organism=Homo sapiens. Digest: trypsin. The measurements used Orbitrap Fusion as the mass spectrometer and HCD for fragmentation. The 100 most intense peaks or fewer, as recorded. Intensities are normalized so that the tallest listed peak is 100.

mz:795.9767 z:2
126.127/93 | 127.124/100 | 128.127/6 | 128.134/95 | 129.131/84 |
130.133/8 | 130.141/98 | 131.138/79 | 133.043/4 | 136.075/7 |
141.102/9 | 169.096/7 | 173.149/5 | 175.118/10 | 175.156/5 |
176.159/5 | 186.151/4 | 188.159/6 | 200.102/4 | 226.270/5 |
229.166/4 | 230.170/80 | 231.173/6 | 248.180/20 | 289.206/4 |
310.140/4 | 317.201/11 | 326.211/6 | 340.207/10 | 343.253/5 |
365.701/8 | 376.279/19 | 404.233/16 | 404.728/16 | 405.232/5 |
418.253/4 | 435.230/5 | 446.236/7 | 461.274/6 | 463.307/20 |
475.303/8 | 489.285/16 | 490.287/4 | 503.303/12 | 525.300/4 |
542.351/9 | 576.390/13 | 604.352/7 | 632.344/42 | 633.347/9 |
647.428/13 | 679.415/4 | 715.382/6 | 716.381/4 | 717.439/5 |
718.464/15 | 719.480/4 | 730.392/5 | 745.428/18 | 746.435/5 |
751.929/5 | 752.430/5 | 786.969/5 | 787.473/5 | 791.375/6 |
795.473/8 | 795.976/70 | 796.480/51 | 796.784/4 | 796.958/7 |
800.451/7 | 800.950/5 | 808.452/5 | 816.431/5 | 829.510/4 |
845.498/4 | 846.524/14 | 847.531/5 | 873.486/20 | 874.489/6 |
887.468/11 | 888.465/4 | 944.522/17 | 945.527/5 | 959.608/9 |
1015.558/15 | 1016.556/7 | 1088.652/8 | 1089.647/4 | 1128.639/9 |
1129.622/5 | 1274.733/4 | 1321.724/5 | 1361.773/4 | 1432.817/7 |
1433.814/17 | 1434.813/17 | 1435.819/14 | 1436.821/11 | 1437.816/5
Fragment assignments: 126.127 reporter ion, 127.124 reporter ion, 128.127 reporter ion, 128.134 reporter ion, 129.131 reporter ion, 130.133 reporter ion, 130.141 reporter ion, 131.138 reporter ion, 230.170 whole tag, 231.173 whole tag isotope, 289.206 a1, 317.201 b1, 376.279 y1, 404.233 b2, 463.307 y2, 475.303 a3, 503.303 b3, 576.390 y3, 604.352 a4, 632.344 b4, 633.347 b4 isotope, 647.428 y4, 718.464 y5, 745.428 b5, 746.435 b5 isotope, 786.969 parent-H2O^2, 787.473 parent-H2O^2 isotope, 795.976 parent^2, 796.480 parent^2 isotope, 846.524 y6, 847.531 y6 isotope, 873.486 b6, 874.489 b6 isotope, 944.522 b7, 945.527 b7 isotope, 959.608 y7, 1015.558 b8, 1016.556 b8 isotope, 1088.652 y8, 1089.647 y8 isotope, 1128.639 b9
Possible peptides:
#1 [+229.1629]-SSVEIQAALSK[+229.1629]	99%
Theoretical neutral mass: 1589.9394 Da
Bond coverage: 10 of 10
From protein: DNA replication licensing factor MCM3 (MCM3, P25205)
Residues: 781-791
Observed mass: 1589.939 Da
Residues the ladder does not order: none